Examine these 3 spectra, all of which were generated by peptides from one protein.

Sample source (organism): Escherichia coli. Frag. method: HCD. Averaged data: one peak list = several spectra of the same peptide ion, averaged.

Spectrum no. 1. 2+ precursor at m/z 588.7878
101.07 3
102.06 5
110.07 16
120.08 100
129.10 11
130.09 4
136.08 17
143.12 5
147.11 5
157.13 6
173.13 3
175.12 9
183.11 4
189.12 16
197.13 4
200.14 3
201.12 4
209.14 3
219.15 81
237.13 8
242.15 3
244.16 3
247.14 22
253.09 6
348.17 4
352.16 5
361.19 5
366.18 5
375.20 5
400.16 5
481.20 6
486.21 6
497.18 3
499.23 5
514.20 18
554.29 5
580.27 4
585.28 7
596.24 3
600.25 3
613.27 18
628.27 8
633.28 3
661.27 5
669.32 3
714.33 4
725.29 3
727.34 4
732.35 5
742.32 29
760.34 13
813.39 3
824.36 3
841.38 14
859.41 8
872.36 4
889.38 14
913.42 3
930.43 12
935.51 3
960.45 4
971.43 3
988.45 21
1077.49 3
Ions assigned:
| m/z | ion |
|---|---|
| 189.12 | y(2) |
| 554.29 | y(5) |
| 669.32 | y(6) |
| 930.43 | y(8) |
| 1077.49 | y(9) |
| 247.14 | b(2) |
| 361.19 | b(3) |
| 760.34 | b(6) |
| 859.41 | b(7) |
| 988.45 | b(8) |
| 971.43 | b(8)-NH3 |
| 219.15 | a(2) |
| 732.35 | a(6) |
| 960.45 | a(8) |
| 580.27 | precursor-NH3²⁺ |
| 209.14 | int. HV-CO |
| 237.13 | int. HV |
| 253.09 | int. DH |
| 348.17 | int. HVE-H2O |
| 352.16 | int. DHV |
| 366.18 | int. HVE |
| 400.16 | int. FDH |
| 481.20 | int. DHVE |
| 499.23 | int. FDHV |
| 514.20 | int. NFDH |
| 102.06 | immonium E |
| 110.07 | immonium H |
| 120.08 | immonium F |
Proposed sequence: VFNFDHVEVA
Conf.: 99%
Next best: n/a

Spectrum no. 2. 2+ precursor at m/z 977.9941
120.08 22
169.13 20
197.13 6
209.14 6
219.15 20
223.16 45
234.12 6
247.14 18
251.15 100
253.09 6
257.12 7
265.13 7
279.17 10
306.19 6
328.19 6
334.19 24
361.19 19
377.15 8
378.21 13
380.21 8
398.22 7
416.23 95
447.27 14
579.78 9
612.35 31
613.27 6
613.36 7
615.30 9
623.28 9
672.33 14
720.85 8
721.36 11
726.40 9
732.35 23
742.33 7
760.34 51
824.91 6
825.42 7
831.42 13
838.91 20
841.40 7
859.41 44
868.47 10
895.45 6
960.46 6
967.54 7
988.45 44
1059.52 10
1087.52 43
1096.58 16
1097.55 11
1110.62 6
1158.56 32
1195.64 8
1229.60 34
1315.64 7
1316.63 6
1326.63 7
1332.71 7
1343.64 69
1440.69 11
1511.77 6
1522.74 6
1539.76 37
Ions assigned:
| m/z | ion |
|---|---|
| 279.17 | y(2) |
| 416.23 | y(3) |
| 612.35 | y(5) |
| 868.47 | y(8) |
| 967.54 | y(9) |
| 1096.58 | y(10) |
| 1195.64 | y(11) |
| 1332.71 | y(12) |
| 247.14 | b(2) |
| 361.19 | b(3) |
| 623.28 | b(5) |
| 760.34 | b(6) |
| 859.41 | b(7) |
| 988.45 | b(8) |
| 1087.52 | b(9) |
| 1158.56 | b(10) |
| 579.78 | b(10)²⁺ |
| 1229.60 | b(11) |
| 615.30 | b(11)²⁺ |
| 1343.64 | b(12) |
| 672.33 | b(12)²⁺ |
| 1440.69 | b(13) |
| 720.85 | b(13)²⁺ |
| 1539.76 | b(14) |
| 838.91 | b(15)²⁺ |
| 895.45 | b(16)²⁺ |
| 398.22 | y(3)-H2O |
| 742.33 | b(6)-H2O |
| 841.40 | b(7)-H2O |
| 1522.74 | b(14)-NH3 |
| 219.15 | a(2) |
| 732.35 | a(6) |
| 831.42 | a(7) |
| 960.46 | a(8) |
| 1059.52 | a(9) |
| 1315.64 | a(12) |
| 1511.77 | a(14) |
| 169.13 | int. PV-CO |
| 197.13 | int. PV |
| 223.16 | int. HL-CO |
| 251.15 | int. HL |
| 253.09 | int. DH |
| 257.12 | int. AAN |
| 328.19 | int. VEV |
| 334.19 | int. PVH |
| 377.15 | int. NFD |
| 447.27 | int. PVHL |
| 120.08 | immonium F |
| 613.36 | y(5) 13C |
| 721.36 | b(13)²⁺ 13C |
| 1316.63 | a(12) 13C |
Proposed sequence: VFNFDHVEVAANPVHLF
Conf.: 99%
Next best: n/a

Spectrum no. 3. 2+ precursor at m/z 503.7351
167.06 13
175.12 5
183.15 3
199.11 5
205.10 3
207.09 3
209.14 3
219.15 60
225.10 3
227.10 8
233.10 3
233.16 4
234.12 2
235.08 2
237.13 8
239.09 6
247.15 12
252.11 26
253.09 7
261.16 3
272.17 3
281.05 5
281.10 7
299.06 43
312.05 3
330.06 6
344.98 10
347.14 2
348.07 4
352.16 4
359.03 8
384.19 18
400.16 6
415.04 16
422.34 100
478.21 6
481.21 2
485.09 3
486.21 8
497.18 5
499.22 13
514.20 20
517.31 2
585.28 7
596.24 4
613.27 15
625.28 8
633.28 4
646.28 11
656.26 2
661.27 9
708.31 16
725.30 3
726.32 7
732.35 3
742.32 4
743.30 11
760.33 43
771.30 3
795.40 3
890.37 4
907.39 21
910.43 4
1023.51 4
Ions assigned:
| m/z | ion |
|---|---|
| 384.19 | y(3) |
| 499.22 | y(4) |
| 646.28 | y(5) |
| 907.39 | y(7) |
| 247.15 | b(2) |
| 481.21 | y(4)-H2O |
| 890.37 | y(7)-NH3 |
| 219.15 | a(2) |
| 352.16 | int. DHV |
| 400.16 | int. FDH |
| 514.20 | int. NFDH |
Proposed sequence: VFNFDHVE
Conf.: 99%
Next best: n/a

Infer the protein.
Serine/threonine kinase YeaG (yeaG, P0ACY3).

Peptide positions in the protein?
VFNFDHVE (431-438), VFNFDHVEVA (431-440), VFNFDHVEVAANPVHLF (431-447).

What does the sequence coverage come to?
The protein has 644 residues and they cover 17 of them (3%).